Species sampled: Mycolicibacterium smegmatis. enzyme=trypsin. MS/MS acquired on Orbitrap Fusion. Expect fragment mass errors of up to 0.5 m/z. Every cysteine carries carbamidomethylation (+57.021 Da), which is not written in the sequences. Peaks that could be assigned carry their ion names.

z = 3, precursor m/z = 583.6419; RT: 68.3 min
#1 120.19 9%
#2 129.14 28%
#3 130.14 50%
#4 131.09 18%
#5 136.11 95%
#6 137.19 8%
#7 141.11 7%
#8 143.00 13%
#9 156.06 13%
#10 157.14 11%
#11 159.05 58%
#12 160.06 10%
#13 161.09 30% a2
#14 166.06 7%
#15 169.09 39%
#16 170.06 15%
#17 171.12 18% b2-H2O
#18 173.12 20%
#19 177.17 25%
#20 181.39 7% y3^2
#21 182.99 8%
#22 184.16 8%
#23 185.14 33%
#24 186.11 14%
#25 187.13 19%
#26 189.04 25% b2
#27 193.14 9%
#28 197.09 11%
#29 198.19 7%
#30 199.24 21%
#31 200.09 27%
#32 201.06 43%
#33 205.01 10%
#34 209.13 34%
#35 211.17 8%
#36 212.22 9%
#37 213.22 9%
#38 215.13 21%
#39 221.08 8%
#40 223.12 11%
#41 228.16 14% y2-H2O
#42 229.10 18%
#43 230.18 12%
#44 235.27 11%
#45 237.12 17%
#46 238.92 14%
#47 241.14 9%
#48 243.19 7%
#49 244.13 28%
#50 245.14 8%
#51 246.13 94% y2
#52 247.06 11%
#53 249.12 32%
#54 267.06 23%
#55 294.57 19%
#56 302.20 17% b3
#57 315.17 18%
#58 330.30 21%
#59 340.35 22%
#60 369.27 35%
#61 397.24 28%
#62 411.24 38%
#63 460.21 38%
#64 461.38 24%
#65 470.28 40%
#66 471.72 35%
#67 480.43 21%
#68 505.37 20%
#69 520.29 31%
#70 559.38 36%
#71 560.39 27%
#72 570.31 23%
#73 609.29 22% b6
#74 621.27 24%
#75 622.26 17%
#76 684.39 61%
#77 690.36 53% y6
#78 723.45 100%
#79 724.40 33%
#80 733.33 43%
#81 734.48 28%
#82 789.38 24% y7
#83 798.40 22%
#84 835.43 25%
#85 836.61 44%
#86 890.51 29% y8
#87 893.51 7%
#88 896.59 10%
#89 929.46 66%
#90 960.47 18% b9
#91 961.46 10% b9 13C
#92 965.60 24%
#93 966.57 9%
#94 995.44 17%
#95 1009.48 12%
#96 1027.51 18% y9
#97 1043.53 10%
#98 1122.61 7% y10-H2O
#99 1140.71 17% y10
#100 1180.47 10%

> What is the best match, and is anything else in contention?
GMLAHVLHTVSEIDAR [near certain, 99%]

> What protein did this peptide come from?
Bifunctional protein GlmU (glmU, A0R3C7), residues 35 to 50.

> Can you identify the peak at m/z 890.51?
The signal at m/z 890.51 is annotated y8: the last 8 residues (TVSEIDAR), charge 1+.

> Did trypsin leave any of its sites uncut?
Missed sites: 0.